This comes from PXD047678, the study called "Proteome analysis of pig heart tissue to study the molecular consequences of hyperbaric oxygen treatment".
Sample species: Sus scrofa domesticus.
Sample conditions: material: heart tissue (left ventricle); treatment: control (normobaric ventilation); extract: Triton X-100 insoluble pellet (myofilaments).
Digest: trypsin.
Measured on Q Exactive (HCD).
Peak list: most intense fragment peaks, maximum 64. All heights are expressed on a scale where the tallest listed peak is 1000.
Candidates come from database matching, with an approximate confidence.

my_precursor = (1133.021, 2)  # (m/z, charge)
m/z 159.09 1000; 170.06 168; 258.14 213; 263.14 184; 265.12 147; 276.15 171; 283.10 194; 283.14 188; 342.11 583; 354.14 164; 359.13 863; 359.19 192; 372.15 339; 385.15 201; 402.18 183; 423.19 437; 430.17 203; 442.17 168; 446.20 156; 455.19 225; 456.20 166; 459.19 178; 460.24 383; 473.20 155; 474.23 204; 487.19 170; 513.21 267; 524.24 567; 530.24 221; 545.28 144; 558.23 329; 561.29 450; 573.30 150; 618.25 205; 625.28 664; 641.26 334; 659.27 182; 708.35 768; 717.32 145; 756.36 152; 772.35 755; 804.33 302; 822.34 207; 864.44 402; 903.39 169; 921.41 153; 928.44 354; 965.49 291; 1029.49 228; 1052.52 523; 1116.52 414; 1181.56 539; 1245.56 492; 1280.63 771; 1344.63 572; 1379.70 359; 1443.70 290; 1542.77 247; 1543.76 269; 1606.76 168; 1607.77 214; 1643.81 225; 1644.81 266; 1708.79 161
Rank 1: WGDAGATYVVESTGVFTTM[+15.9949]EK [99%]
PTMs: oxidation on M19; Elemental formula: C100H149N23O35S; Calculated monoisotopic mass: 2264.0307 Da; Explained intensity: 77%; Cleavages seen: 16 of 20; Precursor neutral mass: 2264.027 Da; Order not shown by the fragments: W1-D3, G14-V15, E20-K21
Explained peaks:
| m/z | ion |
|---|---|
| 159.09 | W immonium |
| 258.14 | y2-H2O |
| 263.14 | int. YV |
| 265.12 | int. TY |
| 276.15 | y2 |
| 359.13 | b3 |
| 359.19 | y3-CH4SO |
| 402.18 | a4 |
| 423.19 | y3 |
| 430.17 | b4 |
| 459.19 | a5 |
| 460.24 | y4-CH4SO |
| 487.19 | b5 |
| 524.24 | y4 |
| 530.24 | a6 |
| 558.23 | b6 |
| 625.28 | y5 |
| 641.26 | b7-H2O |
| 659.27 | b7 |
| 708.35 | y6-CH4SO |
| 772.35 | y6 |
| 804.33 | b8-H2O |
| 822.34 | b8 |
| 864.44 | y8-CH4SO |
| 903.39 | b9-H2O |
| 921.41 | b9 |
| 928.44 | y8 |
| 965.49 | y9-CH4SO |
| 1029.49 | y9 |
| 1052.52 | y10-CH4SO |
| 1116.52 | y10 |
| 1181.56 | y11-CH4SO |
| 1245.56 | y11 |
| 1280.63 | y12-CH4SO |
| 1344.63 | y12 |
| 1379.70 | y13-CH4SO |
| 1443.70 | y13 |
| 1542.77 | y14-CH4SO |
| 1543.76 | y14-CH4SO iso1 |
| 1606.76 | y14 |
| 1607.77 | y14 iso1 |
| 1643.81 | y15-CH4SO |
| 1644.81 | y15-CH4SO iso1 |